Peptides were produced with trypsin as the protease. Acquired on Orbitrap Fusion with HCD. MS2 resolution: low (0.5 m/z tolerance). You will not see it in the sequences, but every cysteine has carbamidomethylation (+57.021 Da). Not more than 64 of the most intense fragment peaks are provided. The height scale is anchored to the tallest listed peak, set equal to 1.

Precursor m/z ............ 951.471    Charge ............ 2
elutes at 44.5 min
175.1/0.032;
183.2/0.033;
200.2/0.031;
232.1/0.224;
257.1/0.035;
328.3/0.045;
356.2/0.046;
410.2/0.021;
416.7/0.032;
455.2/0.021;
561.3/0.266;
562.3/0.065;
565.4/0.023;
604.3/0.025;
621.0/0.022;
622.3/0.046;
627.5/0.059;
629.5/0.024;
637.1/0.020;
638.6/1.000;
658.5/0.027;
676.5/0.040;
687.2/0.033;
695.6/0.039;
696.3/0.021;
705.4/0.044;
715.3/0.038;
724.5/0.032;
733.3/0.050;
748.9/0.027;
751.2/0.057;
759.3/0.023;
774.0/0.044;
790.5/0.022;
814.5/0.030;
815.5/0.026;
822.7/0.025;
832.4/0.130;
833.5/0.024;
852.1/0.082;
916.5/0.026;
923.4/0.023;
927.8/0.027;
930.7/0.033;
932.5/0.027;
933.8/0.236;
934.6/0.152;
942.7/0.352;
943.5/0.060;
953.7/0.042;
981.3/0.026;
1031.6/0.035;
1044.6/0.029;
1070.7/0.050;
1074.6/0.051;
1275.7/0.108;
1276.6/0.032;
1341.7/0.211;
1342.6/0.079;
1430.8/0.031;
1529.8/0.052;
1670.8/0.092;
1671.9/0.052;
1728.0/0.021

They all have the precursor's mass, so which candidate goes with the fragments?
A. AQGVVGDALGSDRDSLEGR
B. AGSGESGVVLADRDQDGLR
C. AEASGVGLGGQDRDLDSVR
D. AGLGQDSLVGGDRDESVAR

(A)
Matches (b and y ions) = 21 for A, 5 for B, 5 for C and 9 for D.

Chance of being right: 99%
Marked peaks: 175.1 -> y1, 183.2 -> b2-NH3, 200.2 -> b2, 232.1 -> y2, 257.1 -> b3, 328.3 -> a4, 356.2 -> b4, 455.2 -> b5, 561.3 -> y5, 562.3 -> y5 isotope, 627.5 -> b7, 638.6 -> y12++, 724.5 -> y14++, 774.0 -> y15++, 832.4 -> y7, 833.5 -> y7 isotope, 852.1 -> y17++, 942.7 -> precursor-H2O++, 1074.6 -> y10-NH3, 1275.7 -> y12, 1276.6 -> y12 isotope, 1341.7 -> b14, 1342.6 -> b14 isotope, 1430.8 -> y14-NH3, 1529.8 -> y15-NH3, 1670.8 -> b17, 1671.9 -> b17 isotope